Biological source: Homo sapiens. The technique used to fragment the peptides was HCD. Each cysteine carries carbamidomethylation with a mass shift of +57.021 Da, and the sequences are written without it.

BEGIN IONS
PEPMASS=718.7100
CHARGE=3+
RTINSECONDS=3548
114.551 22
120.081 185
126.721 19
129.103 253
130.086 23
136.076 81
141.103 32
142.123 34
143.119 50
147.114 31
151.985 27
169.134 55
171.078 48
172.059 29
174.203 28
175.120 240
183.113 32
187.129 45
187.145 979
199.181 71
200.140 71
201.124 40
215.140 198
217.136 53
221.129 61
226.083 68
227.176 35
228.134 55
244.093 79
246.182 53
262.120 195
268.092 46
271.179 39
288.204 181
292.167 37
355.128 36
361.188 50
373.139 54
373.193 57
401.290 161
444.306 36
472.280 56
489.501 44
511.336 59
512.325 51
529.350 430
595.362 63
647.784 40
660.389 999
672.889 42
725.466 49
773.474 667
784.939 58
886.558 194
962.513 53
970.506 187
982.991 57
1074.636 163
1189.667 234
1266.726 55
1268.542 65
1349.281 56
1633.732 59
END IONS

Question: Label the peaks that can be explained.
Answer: 136.076 -> imm Y; 175.120 -> y1; 187.145 -> a2; 199.181 -> int(LI-CO); 200.140 -> int(LN-CO); 215.140 -> b2; 226.083 -> int(NE-H2O); 227.176 -> int(LI); 228.134 -> int(LN); 244.093 -> int(NE); 271.179 -> y2-NH3; 288.204 -> y2; 292.167 -> int(YK); 355.128 -> int(NEE-H2O); 373.139 -> int(NEE); 373.193 -> int(IMQ); 401.290 -> y3; 511.336 -> y4-H2O; 512.325 -> y4-NH3; 529.350 -> y4; 660.389 -> y5; 773.474 -> y6; 886.558 -> y7; 970.506 -> y16^2+; 1074.636 -> y9; 1189.667 -> y10

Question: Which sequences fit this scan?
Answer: TLNEESYKDSTLIMQLLR 0.99

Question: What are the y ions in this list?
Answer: y1, y2, y3, y4, y5, y6, y7, y9, y10 and y16.

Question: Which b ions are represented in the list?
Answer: b2.

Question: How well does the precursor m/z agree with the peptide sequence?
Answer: The calculated m/z equals 718.7085; accordingly, the error equals +2.0 ppm.

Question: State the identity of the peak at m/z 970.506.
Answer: m/z 970.506 is due to y16^2+, that is, the last 16 residues (NEESYKDSTLIMQLLR), charge 2+.